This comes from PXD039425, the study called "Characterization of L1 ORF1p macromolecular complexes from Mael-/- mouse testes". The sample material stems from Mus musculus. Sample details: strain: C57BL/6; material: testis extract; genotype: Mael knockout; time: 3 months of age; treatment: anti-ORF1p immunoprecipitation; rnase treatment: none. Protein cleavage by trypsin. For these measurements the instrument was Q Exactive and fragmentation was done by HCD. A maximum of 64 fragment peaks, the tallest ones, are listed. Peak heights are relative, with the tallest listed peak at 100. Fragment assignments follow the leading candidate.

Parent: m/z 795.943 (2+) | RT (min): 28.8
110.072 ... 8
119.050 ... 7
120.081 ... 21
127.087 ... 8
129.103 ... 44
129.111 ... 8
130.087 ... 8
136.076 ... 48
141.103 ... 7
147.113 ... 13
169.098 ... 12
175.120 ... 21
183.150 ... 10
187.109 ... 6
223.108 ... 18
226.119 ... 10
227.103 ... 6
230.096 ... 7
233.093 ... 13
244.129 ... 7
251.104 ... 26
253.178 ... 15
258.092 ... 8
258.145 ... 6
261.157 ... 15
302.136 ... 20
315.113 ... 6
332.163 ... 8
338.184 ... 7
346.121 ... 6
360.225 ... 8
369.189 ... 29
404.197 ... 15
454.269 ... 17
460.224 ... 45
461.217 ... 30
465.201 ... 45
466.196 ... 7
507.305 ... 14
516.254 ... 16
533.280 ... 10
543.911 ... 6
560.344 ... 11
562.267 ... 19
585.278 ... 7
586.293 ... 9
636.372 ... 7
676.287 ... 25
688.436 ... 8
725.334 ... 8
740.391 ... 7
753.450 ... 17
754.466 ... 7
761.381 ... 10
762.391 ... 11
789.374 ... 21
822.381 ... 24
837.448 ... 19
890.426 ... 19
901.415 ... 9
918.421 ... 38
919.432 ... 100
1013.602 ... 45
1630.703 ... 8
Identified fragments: 136.076 (Y immonium); 465.201 (b4); 1013.602 (y9); 129.103 (y1-H2O); 251.104 (b2); 302.136 (int SVD); 223.108 (a2); 454.269 (int PLDK); 261.157 (y2); 507.305 (y9++); 147.113 (y1); 233.093 (b2-H2O); 560.344 (y5); 360.225 (y3); 688.436 (y6); 332.163 (b3-H2O); 130.087 (y1-NH3); 244.129 (y2-NH3)
Best hit: YSVDIPLDKTVVNK 0.99
Protein match: Large ribosomal subunit protein eL27 (Rpl27, P61358)
Location: 85-98
Taxon: Mus musculus
Order not shown by the fragments: Y1-S2, V3-D4, P6-D8, T10-V11